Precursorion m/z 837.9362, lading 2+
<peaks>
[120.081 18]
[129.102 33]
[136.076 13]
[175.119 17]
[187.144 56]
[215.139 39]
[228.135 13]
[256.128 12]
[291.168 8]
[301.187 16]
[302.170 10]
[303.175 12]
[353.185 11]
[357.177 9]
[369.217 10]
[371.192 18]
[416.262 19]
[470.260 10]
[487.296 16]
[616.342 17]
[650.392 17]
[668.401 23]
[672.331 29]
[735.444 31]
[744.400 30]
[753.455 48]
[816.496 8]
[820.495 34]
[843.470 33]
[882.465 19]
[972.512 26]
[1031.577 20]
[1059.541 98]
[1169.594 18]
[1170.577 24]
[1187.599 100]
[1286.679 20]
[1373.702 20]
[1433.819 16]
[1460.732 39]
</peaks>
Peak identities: y1 +R (175.119), y2 +Q (303.175), y3 +L (416.262), y4 +A (487.296), y6 +QE (744.400), y7 +V (843.470), y8 +E (972.512), y10 +QS (1187.599), y11 +V (1286.679), y12 +S (1373.702), y13 +S (1460.732), b2 +TL (215.139), b3 +S (302.170), b10 (1059.541), y10-H2O (1169.594), b4-H2O (371.192), b5-H2O (470.260), b11-H2O (1170.577), a2 (187.144), int(VQ) (228.135), int(EVQ) (357.177)
Match: TLSSVQSEVQEALQR - 99%
Formula: C69H119N21O27; Calculated monoisotopic mass: 1673.8584 Da; Explained intensity: 62%; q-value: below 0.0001; Source protein: Nucleoprotein TPR (Tpr, F1MA98); Residues: 1039-1053; Organism: Rattus norvegicus; Precursor neutral mass: 1673.858 Da

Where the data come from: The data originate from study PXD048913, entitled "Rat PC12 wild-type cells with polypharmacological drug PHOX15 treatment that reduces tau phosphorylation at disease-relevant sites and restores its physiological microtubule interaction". Sample organism: Rattus norvegicus. Digested with trypsin. The instrument in this experiment was Q Exactive.